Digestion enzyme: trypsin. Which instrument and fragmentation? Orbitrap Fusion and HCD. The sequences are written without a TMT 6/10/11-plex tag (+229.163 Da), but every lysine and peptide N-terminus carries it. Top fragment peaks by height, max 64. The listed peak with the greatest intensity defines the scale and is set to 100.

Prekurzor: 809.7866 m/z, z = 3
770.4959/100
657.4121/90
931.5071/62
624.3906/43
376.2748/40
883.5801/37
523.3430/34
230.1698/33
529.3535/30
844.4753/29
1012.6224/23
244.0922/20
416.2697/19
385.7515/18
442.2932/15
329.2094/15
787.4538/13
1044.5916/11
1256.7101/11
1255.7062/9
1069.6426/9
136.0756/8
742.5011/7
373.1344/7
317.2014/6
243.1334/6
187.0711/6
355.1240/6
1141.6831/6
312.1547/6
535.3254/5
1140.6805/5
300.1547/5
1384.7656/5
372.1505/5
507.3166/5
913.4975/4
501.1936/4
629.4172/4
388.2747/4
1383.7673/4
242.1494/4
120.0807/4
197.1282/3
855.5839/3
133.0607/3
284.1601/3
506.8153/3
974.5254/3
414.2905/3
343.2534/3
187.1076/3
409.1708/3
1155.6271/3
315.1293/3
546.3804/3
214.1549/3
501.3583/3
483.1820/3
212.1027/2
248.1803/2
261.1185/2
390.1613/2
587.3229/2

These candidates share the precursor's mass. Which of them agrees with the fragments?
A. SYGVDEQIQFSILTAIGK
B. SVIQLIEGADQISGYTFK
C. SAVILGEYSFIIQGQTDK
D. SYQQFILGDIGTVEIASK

B, i.e. SVIQLIEGADQISGYTFK. In terms of matched b and y ions, the counts are 3 for A, 18 for B, 3 for C and 2 for D.

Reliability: confident
Ions assigned: y1 (376.2748), y2 (523.3430), y3 (624.3906), y4 (787.4538), y5 (844.4753), y6 (931.5071), y7 (1044.5916), b1 (317.2014), b2 (416.2697), b3 (529.3535), b4 (657.4121), b5 (770.4959), b6 (883.5801), b7 (1012.6224), b8 (1069.6426), b9 (1140.6805), b10 (1255.7062), b11 (1383.7673), y6-H2O (913.4975), y8-NH3 (1155.6271), a2 (388.2747), a3 (501.3583), a4 (629.4172), a5 (742.5011), a6 (855.5839), int EG (187.0711), int IQ-CO (214.1549), int IQ (242.1494), int IE (243.1334), int DQ (244.0922), int IEG (300.1547), int ADQ (315.1293), int GADQ (372.1505), int EGAD (373.1344), int SGYT (409.1708), imm. F (120.0807), imm. Y (136.0756), intact tag (230.1698), b9 isotope (1141.6831), b10 isotope (1256.7101), b11 isotope (1384.7656)